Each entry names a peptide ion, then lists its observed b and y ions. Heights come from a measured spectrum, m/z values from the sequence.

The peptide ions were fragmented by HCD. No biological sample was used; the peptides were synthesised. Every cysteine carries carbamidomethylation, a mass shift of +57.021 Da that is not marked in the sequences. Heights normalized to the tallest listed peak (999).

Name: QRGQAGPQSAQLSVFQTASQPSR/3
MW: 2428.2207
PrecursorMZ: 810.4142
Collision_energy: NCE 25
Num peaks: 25
359.2037 789 y3
487.2623 210 y4
491.2467 158 b10++
511.2567 263 y9++
541.2841 263 b5
555.2759 368 b11++
574.2944 473 y5
611.8180 789 b12++
645.3315 473 y6
655.3340 315 b13++
704.8682 263 b14++
746.3792 579 y7
778.4024 421 b15++
842.4317 315 b16++
874.4377 368 y8
892.9556 210 b17++
910.4490 105 b9
928.4741 368 b18++
981.4861 263 b10
1021.5061 999 y9
1036.0194 263 b20++
1120.5746 210 y10
1207.6066 368 y11
1222.6287 158 b12
1408.7291 158 b14

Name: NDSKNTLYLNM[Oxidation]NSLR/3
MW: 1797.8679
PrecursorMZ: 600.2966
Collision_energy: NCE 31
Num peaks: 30
175.1190 170 y1
230.0771 200 b2
288.2030 80 y2
317.1092 40 b3
318.6603 40 y5++
330.6510 90 b6++
375.2350 170 y3
375.6818 130 y6++
387.1931 80 b7++
432.2238 130 y7++
445.2041 40 b4
468.7247 40 b8++
489.2780 440 y4
513.7555 60 y8++
559.2471 80 b5
582.2882 30 b10++
636.3134 360 y5
655.8059 20 b11++
660.2947 509 b6
750.3563 999 y6
756.3434 160 b13++
773.3788 529 b7
785.4063 40 y13++
842.9198 10 y14++
863.4404 460 y7
936.4421 300 b8
1026.5037 320 y8
1049.5262 30 b9
1139.5878 10 y9
1240.6354 10 y10

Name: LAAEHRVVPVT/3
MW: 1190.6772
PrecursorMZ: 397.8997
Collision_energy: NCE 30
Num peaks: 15
110.0706 10 Imm-H
120.0655 689 y1
185.1284 200 b2
256.1656 40 b3
316.1867 20 y3
339.6877 330 b6++
385.2082 20 b4
389.2219 589 b7++
438.7561 999 b8++
487.2825 180 b9++
522.2671 10 b5
536.8167 20 b10++
678.3682 60 b6
777.4366 60 b7
876.5050 190 b8

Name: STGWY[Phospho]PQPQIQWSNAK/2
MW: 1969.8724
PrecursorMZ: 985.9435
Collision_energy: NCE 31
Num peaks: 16
147.1128 50 y1
189.0870 10 b2
218.1499 20 y2
332.1928 50 y3
419.2249 130 y4
432.1878 110 b4
605.3042 160 y5
648.8384 30 y11++
675.2174 290 b5
733.3628 210 y6
770.3532 70 y12++
846.4468 100 y7
900.3287 60 b7
1071.5582 749 y9
1296.6696 999 y11
1539.6992 70 y12

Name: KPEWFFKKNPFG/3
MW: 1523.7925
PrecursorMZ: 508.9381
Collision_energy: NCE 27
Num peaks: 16
223.1077 35 y2
226.1550 35 b2
320.1605 105 y3
419.2345 35 y7++
541.2769 35 b4
562.2984 53 y5
585.8083 105 y9++
603.3269 70 b9++
650.3297 88 y10++
651.8533 35 b10++
688.3453 70 b5
690.3933 70 y6
698.8561 999 y11++
835.4138 35 b6
837.4617 35 y7
984.5302 18 y8

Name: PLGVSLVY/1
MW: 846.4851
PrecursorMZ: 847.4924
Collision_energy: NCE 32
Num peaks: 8
182.0812 20 y1
211.1441 340 b2
268.1656 999 b3
281.1496 100 y2
367.2340 799 b4
454.2660 480 b5
567.3501 509 b6
666.4185 280 b7

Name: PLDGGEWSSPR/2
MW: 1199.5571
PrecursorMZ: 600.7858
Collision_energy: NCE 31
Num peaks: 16
175.1190 20 y1
211.1441 270 b2
272.1717 50 y2
326.1711 200 b3
359.2037 50 y3
383.1925 30 b4
446.2358 110 y4
552.2595 20 y10++
569.2566 50 b6
632.3151 180 y5
755.3359 10 b7
761.3577 50 y6
818.3792 90 y7
875.4006 350 y8
990.4276 999 y9
1103.5116 310 y10

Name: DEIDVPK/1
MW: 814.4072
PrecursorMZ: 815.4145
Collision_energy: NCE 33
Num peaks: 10
147.1128 80 y1
244.1656 999 y2
245.0768 619 b2
343.2340 120 y3
358.1609 170 b3
458.2609 50 y4
473.1878 559 b4
571.3450 30 y5
572.2562 50 b5
700.3876 10 y6

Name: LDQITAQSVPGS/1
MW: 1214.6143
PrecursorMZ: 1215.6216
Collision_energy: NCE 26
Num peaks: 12
229.1183 15 b2
260.1241 358 y3
357.1768 671 b3
359.1925 75 y4
470.2609 388 b4
571.3086 388 b5
574.2831 164 y6
642.3457 805 b6
645.3203 75 y7
770.4043 939 b7
857.4363 597 b8
956.5048 999 b9

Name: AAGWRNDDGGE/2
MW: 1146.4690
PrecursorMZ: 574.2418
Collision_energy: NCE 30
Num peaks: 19
143.0815 511 b2
148.0604 777 y1
200.1030 155 b3
205.0819 566 y2
262.1034 166 y3
377.1303 78 y4
472.2045 78 b9++
503.2047 178 y9++
538.7232 100 y10++
542.2834 122 b5
656.3263 67 b6
762.3013 322 y7
771.3533 233 b7
886.3802 500 b8
943.4017 488 b9
948.3806 166 y8
1000.4232 566 b10
1005.4020 999 y9
1076.4392 122 y10

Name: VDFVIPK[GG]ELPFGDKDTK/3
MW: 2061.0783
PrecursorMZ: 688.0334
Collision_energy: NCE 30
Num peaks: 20
147.1128 10 y1
215.1026 120 b2
248.1605 110 y2
362.1711 260 b3
454.2296 70 y8++
461.2395 110 b4
491.2824 30 y4
574.3235 20 b5
663.3308 40 y6
696.3619 40 y11++
744.8883 999 y12++
801.4303 300 y13++
810.3992 30 y7
850.9645 30 y14++
907.4520 190 y8
924.4987 60 y15++
982.0122 30 y16++
1020.5360 30 y9
1149.5786 30 y10
1488.7693 50 y12

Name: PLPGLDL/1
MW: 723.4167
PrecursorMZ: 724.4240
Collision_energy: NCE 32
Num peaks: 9
211.1441 60 b2
247.1288 50 y2
360.2129 30 y3
365.2183 30 b4
417.2344 30 y4
478.3024 30 b5
514.2871 999 y5
593.3293 10 b6
627.3712 50 y6